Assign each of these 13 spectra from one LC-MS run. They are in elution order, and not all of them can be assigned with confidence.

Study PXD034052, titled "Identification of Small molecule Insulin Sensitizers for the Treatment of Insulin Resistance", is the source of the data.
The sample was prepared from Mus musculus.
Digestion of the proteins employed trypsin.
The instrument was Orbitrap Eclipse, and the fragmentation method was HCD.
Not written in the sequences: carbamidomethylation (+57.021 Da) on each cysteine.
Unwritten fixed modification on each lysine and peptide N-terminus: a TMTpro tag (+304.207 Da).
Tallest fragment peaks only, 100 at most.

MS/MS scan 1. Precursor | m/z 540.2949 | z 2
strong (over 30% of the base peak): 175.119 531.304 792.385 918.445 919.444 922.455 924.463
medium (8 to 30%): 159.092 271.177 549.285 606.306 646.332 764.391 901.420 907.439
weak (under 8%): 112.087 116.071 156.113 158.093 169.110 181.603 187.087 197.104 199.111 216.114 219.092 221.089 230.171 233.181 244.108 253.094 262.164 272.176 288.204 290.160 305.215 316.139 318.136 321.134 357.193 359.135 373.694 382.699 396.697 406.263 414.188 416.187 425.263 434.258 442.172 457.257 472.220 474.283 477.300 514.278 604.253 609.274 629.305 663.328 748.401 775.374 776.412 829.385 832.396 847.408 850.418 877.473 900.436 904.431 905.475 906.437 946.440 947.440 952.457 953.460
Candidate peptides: no reliable match
Measured neutral mass: 1078.575 Da

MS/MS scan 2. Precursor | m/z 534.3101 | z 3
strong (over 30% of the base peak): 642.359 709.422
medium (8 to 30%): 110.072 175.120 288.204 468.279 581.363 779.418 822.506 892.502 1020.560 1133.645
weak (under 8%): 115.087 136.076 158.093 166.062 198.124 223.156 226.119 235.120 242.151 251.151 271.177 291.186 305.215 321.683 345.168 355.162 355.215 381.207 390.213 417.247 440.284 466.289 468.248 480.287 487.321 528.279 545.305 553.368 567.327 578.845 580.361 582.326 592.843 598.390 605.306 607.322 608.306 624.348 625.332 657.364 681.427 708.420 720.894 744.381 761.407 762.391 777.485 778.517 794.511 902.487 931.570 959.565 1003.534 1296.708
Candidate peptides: {"SVAFLHEPQLR": "50%"}
Measured neutral mass: 1599.908 Da
Identified fragments: 175.12 y1; 288.20 y2; 642.36 y5; 321.68 y5²⁺; 779.42 y6; 390.21 y6²⁺; 892.50 y7; 709.42 b4; 822.51 b5; 959.57 b6; 480.29 b6²⁺; 657.36 b9²⁺; 158.09 y1-NH3; 271.18 y2-NH3; 624.35 y5-H2O; 625.33 y5-NH3; 761.41 y6-H2O; 762.39 y6-NH3; 381.21 y6-H2O²⁺; 681.43 a4; 794.51 a5; 931.57 a6; 198.12 int(PQ-CO); 223.16 int(LH-CO); 226.12 int(PQ); 242.15 int(QL); 251.15 int(LH); 355.16 int(EPQ); 468.25 int(EPQL); 110.07 immonium H; 305.22 cleaved tag

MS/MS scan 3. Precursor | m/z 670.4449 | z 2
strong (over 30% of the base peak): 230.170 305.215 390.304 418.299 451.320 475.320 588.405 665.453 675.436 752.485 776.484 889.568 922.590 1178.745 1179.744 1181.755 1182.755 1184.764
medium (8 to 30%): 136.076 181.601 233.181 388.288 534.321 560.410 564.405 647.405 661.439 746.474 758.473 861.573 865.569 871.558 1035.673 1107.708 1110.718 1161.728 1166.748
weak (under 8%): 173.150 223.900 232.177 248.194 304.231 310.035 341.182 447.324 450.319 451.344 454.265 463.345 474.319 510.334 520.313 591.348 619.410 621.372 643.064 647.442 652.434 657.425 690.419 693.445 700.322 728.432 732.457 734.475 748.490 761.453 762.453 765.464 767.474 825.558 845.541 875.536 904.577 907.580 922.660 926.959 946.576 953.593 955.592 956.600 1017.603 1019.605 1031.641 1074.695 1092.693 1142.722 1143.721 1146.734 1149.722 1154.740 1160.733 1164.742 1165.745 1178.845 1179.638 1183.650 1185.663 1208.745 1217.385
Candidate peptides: {"LGISTIK": "85%"}
Modified residues: only the fixed ones
Calculated monoisotopic mass: 1338.8732 Da
Precursor mass error: +1.5 ppm
Intensity explained: 52%
Protein: Glycine amidinotransferase, mitochondrial (Gatm, Q9D964)
Taxon: Mus musculus
Measured neutral mass: 1338.875 Da
Identified fragments: 451.32 y1; 564.41 y2; 665.45 y3; 752.49 y4; 865.57 y5; 922.59 y6; 418.30 b1; 475.32 b2; 588.41 b3; 675.44 b4; 776.48 b5; 889.57 b6; 647.44 y3-H2O; 734.48 y4-H2O; 904.58 y6-H2O; 657.43 b4-H2O; 758.47 b5-H2O; 871.56 b6-H2O; 390.30 a1; 447.32 a2; 560.41 a3; 748.49 a5; 861.57 a6; 661.44 precursor-H2O²⁺; 305.22 cleaved tag

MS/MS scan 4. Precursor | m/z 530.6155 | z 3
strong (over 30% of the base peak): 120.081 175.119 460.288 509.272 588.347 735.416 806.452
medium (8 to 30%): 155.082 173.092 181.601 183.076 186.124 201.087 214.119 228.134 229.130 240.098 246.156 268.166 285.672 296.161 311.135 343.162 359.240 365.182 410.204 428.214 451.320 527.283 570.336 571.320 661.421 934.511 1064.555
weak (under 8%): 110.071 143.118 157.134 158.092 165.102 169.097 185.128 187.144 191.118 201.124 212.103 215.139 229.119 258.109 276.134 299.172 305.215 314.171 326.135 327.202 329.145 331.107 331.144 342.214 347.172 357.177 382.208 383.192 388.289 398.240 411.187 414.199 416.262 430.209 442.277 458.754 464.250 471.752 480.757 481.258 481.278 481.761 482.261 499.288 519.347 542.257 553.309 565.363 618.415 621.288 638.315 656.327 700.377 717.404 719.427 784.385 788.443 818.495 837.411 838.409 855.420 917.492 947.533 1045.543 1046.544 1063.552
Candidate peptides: no peptide assigned
Measured neutral mass: 1588.825 Da

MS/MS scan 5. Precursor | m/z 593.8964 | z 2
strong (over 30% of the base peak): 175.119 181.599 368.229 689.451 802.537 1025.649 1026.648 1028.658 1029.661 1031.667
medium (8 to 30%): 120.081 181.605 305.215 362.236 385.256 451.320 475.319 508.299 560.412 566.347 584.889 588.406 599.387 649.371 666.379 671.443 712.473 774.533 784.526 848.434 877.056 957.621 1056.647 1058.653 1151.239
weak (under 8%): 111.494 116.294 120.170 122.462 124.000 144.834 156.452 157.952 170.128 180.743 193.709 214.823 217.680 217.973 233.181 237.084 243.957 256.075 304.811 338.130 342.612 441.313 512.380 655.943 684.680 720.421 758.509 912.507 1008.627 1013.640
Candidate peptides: {"GILTLPLR": "85%"}
Modified residues: only the fixed ones
Calculated monoisotopic mass: 1185.7770 Da
Precursor mass error: +1.1 ppm
Intensity explained: 25%
Protein: MYG1 exonuclease (Myg1, Q9JK81)
Taxon: Mus musculus
Measured neutral mass: 1185.778 Da
Identified fragments: 175.12 y1; 385.26 y3; 599.39 y5; 712.47 y6; 362.24 b1; 475.32 b2; 588.41 b3; 689.45 b4; 802.54 b5; 368.23 y3-NH3; 671.44 b4-H2O; 784.53 b5-H2O; 560.41 a3; 584.89 precursor-H2O²⁺; 305.22 cleaved tag

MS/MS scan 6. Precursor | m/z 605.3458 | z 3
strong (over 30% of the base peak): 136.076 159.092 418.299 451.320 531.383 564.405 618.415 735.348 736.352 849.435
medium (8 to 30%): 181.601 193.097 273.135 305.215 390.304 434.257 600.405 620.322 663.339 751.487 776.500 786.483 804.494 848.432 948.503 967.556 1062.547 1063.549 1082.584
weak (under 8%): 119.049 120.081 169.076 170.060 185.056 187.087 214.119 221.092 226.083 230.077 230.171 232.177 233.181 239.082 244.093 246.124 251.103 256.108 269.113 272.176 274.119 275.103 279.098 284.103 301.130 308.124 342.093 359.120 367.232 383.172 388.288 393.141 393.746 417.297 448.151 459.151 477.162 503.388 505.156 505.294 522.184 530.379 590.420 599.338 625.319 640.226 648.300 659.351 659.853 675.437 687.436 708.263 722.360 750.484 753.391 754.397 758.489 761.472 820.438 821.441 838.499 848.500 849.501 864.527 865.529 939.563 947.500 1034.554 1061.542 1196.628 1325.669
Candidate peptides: not identified
Measured neutral mass: 1813.016 Da

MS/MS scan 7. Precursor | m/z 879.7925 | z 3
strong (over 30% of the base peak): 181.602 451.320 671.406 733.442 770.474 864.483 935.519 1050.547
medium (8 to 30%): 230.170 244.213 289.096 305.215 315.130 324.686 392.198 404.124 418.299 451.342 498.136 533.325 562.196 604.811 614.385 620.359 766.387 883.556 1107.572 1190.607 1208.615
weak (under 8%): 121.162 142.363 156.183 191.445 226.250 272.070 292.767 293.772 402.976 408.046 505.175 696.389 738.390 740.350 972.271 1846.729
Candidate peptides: unknown
Measured neutral mass: 2636.356 Da

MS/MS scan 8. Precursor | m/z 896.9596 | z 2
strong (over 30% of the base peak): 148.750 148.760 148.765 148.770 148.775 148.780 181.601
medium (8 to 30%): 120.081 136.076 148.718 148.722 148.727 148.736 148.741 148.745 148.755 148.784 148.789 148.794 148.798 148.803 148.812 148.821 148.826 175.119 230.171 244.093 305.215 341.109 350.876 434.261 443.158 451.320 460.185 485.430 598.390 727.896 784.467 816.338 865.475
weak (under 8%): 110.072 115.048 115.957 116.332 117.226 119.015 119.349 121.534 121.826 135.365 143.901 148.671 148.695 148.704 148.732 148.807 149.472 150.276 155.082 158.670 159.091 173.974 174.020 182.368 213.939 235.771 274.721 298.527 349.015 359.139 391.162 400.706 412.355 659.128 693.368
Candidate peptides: unknown
Measured neutral mass: 1791.905 Da

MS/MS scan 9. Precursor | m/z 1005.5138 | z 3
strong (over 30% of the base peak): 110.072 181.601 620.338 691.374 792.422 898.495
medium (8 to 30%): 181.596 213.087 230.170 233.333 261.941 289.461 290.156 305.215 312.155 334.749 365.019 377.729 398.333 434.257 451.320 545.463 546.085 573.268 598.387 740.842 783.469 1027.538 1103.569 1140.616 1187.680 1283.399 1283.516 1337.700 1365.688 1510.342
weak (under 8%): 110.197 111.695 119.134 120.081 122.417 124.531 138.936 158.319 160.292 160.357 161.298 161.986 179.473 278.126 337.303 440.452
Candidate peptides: {"EWATPNTFNPEHFLENGQFK": "90%"}
Modified residues: only the fixed ones
Calculated monoisotopic mass: 3013.5220 Da
Precursor mass error: -0.8 ppm
Intensity explained: 39%
Protein: unspecific monooxygenase (Cyp2j12, G3UXT0)
Taxon: Mus musculus
Measured neutral mass: 3013.520 Da
Identified fragments: 451.32 y1; 598.39 y2; 783.47 y4; 434.26 b1; 620.34 b2; 691.37 b3; 792.42 b4; 1365.69 b9; 110.07 immonium H; 120.08 immonium F; 305.22 cleaved tag

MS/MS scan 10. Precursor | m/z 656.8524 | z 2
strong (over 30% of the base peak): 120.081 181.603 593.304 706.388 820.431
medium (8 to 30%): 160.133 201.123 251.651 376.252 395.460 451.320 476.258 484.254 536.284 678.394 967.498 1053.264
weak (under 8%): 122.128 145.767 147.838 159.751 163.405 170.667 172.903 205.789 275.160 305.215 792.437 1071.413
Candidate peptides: no confident match
Measured neutral mass: 1311.690 Da

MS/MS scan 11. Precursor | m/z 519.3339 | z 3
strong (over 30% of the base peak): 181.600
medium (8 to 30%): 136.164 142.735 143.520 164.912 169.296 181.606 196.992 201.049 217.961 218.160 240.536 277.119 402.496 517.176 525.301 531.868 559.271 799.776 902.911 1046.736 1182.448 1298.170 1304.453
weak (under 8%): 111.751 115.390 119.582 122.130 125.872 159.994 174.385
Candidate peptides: no reliable match
Measured neutral mass: 1554.980 Da

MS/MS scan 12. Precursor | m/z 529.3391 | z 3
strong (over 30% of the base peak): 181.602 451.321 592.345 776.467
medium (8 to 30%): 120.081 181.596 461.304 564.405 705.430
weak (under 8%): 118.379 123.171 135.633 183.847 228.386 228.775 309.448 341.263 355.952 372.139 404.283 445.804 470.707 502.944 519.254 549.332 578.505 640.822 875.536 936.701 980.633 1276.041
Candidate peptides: {"VGMLAVFLK": "99%"}
Modified residues: only the fixed ones
Calculated monoisotopic mass: 1584.9923 Da
Precursor mass error: +2.0 ppm
Intensity explained: 49%
Protein: Mitochondrial glycine transporter (Slc25a38, Q91XD8)
Taxon: Mus musculus
Measured neutral mass: 1584.995 Da
Identified fragments: 451.32 y1; 564.41 y2; 404.28 b1; 461.30 b2; 592.35 b3; 705.43 b4; 776.47 b5; 875.54 b6; 120.08 immonium F

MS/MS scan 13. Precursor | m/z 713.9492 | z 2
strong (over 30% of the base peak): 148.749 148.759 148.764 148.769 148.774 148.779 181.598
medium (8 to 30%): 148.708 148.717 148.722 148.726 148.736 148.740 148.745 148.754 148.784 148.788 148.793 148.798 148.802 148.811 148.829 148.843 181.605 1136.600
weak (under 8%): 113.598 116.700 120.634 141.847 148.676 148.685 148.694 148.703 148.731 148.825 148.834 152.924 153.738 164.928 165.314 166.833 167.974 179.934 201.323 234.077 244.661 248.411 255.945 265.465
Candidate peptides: not identified
Measured neutral mass: 1425.884 Da